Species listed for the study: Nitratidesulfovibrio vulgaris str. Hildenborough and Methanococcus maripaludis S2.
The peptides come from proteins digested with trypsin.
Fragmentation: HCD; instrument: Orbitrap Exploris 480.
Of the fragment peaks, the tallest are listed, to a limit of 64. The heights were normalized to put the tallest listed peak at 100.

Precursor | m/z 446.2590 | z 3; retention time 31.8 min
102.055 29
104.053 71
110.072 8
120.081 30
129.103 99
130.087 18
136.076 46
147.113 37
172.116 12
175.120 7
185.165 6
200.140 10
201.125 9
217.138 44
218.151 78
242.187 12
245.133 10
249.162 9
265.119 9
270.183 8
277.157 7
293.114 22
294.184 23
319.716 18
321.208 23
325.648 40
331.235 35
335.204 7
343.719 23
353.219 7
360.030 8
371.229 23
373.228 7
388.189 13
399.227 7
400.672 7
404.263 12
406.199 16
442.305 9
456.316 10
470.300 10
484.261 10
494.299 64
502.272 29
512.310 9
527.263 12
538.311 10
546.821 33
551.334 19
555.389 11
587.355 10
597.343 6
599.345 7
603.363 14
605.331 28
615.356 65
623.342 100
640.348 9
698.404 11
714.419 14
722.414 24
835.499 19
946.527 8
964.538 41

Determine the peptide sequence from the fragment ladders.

The precursor ion at m/z 446.2590 carries charge 3+, so its neutral mass is 1335.755 Da.

Here is the y series, read from the C-terminus and starting from water plus a proton (19.018):
y1 147.113: +128.095 = K
y2 218.151: +71.038 = A
y3 331.235: +113.084 = L/I
y4 494.299: +163.064 = Y
y5 623.342: +129.043 = E
y6 722.414: +99.072 = V
y7 835.499: +113.085 = L/I
y8 964.538: +129.039 = E
Subtract the last y ion from the whole peptide (MH+): 372.22 = an unread stretch

For the b series, read from the N-terminus and start from a proton (1.007):
b2 245.133: +244.126 = a gap, perhaps F + P, or L/I + M
b3 373.228: +128.095 = K
b4 502.272: +129.044 = E
b5 615.356: +113.084 = L/I
b6 714.419: +99.063 = V

What the steps support is {244.126}KELVEYLAK; they leave the rest open. L stands for leucine or isoleucine, which have the same mass.

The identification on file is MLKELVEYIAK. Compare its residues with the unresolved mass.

ML weighs 244.125, for the gap of 244.126.
Its calculated mass is 1335.747 Da, and the precursor gives 1335.755.

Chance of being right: 99%
Fragment assignments: y5+ at 623.342, y1-H2O+ at 129.103, y2+ at 218.151, Imm-M at 104.053, b5+ at 615.356, y4+ at 494.299, Imm-Y at 136.076, a2+ at 217.138, y8+ at 964.538, y1+ at 147.113, y3+ at 331.235, y9++ at 546.821, Imm-E at 102.055, b4+ at 502.272, y5-H2O+ at 605.331, y6+ at 722.414, internal LKE at 371.229, internal EY at 293.114, y7+ at 835.499, y1-NH3+ at 130.087, internal EYI at 406.199, y10++ at 603.363, b6+ at 714.419, internal EYI-H2O at 388.189, internal LK at 242.187, b2+ at 245.133, internal KELV at 470.300, y9-NH3++ at 538.311, y2-H2O+ at 200.140, b4-H2O+ at 484.261, internal YI-CO at 249.162, internal EY-CO at 265.119, y2-NH3+ at 201.125, y8-H2O+ at 946.527, internal YI at 277.157, b3+ at 373.228, internal LKE-H2O at 353.219, b5-H2O+ at 597.343